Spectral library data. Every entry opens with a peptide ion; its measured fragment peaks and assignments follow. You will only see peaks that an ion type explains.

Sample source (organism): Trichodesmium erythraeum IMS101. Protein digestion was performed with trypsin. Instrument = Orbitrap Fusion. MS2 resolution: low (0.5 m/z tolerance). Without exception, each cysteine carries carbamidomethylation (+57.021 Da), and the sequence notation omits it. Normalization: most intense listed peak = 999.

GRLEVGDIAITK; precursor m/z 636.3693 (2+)
{129.05, 222} y1-H2O
{147.01, 297} y1
{197.12, 112} b2-NH3
{248.11, 420} y2
{432.23, 177} y4
{439.08, 137} b4-NH3
{545.30, 200} y5
{555.22, 131} b5
{717.38, 142} y7
{727.30, 999} b7
{728.38, 403} b7 isotope
{798.39, 138} y8-H2O
{840.43, 276} b8
{841.45, 115} b8 isotope
{883.48, 181} a9
{911.42, 781} b9
{912.44, 333} b9 isotope
{996.52, 440} a10
{1024.51, 264} b10
{1025.48, 192} b10 isotope
{1125.58, 122} b11
Probability: 99%

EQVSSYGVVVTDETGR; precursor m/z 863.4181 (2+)
{240.09, 511} b2-H2O
{258.10, 634} b2
{333.19, 185} y3
{339.16, 437} b3-H2O
{357.17, 277} b3
{426.19, 176} b4-H2O
{462.15, 720} y4
{513.23, 152} b5-H2O
{531.24, 254} b5
{678.25, 712} y6
{733.28, 158} b7-H2O
{777.29, 459} y7
{876.35, 804} y8
{877.38, 302} y8 isotope
{975.43, 267} y9
{1032.42, 999} y10
{1033.44, 654} y10 isotope
{1195.49, 696} y11
{1196.57, 522} y11 isotope
{1282.59, 578} y12
{1283.58, 289} y12 isotope
{1351.56, 256} y13-H2O
{1369.59, 679} y13
{1370.59, 421} y13 isotope
{1468.57, 332} y14
{1469.62, 195} y14 isotope
Probability: 99%

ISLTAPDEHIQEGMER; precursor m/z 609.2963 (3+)
{173.11, 405} a2
{175.18, 162} y1
{201.07, 322} b2
{296.16, 115} b3-H2O
{397.18, 93} b4-H2O
{492.18, 308} y4
{500.20, 278} y8^2+
{555.71, 174} y9-H2O^2+
{564.73, 240} y9^2+
{621.23, 319} y5
{661.82, 89} y11-H2O^2+
{670.75, 999} y11^2+
{706.24, 501} y12^2+
{732.25, 189} y6-NH3
{749.28, 874} y6
{750.26, 299} y6 isotope
{756.80, 224} y13^2+
{813.88, 97} y14^2+
{856.81, 80} y15^2+
{862.38, 709} y7
{863.35, 301} y7 isotope
{999.40, 442} y8
{1000.41, 188} y8 isotope
{1128.46, 193} y9
{1129.50, 137} y9 isotope
{1243.46, 179} y10
{1244.44, 98} y10 isotope
{1340.56, 503} y11
{1341.50, 361} y11 isotope
Probability: 99%

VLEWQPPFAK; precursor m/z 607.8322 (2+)
{129.22, 57} y1-H2O
{147.06, 81} y1
{159.08, 120} Imm-W
{185.15, 301} a2
{201.02, 58} y2-NH3
{213.14, 240} b2
{342.21, 136} b3
{444.23, 78} y4-H2O
{462.25, 168} y4
{541.28, 129} y5-H2O
{559.29, 999} y5
{560.28, 336} y5 isotope
{670.34, 124} y6-NH3
{671.30, 53} y6-NH3 isotope
{687.35, 61} y6
{753.31, 62} b6
{856.35, 69} y7-NH3
{873.42, 95} y7
{1002.43, 100} y8
Probability: 98%